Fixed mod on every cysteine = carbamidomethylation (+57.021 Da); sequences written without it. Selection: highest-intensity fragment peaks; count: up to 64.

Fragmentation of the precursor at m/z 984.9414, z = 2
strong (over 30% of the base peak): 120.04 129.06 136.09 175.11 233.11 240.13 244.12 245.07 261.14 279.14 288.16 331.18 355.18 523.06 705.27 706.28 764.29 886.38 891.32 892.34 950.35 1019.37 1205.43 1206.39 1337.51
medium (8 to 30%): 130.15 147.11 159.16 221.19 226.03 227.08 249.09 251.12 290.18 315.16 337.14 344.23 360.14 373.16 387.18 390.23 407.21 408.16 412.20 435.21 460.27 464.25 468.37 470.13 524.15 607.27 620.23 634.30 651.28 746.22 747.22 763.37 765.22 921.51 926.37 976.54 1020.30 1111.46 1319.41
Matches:
- YDEDKIWQWATNEDR: very high, 99%
Mods: none
Theoretical neutral mass: 1967.8650 Da
Precursor error: +1.7 ppm
Backbone bonds with an ion: 11 of 14
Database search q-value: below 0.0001
Source protein: Uncharacterized protein (SPN3US_0024, G5DEB7)
Position in protein: 142-156
Protein's organism: Salmonella phage
Measured neutral mass: 1967.868 Da
Fragment annotation:
159.16: Imm-W
175.11: y1
251.12: a2
279.14: b2
290.18: y2
408.16: b3
523.06: b4
524.15: b4 iso1
634.30: y5
651.28: b5
705.27: y6
746.22: b6-H2O
764.29: b6
765.22: b6 iso1
891.32: y7
950.35: b7
1019.37: y8
1205.43: y9

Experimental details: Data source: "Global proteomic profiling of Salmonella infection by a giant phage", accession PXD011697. Species sampled: Salmonella phage SPN3US. Conditions of this sample: material: cells; medium: M9CA medium with glucose. Digest: trypsin. Instrument of acquisition: Orbitrap Fusion Lumos. Expect fragment mass errors of up to 0.5 m/z.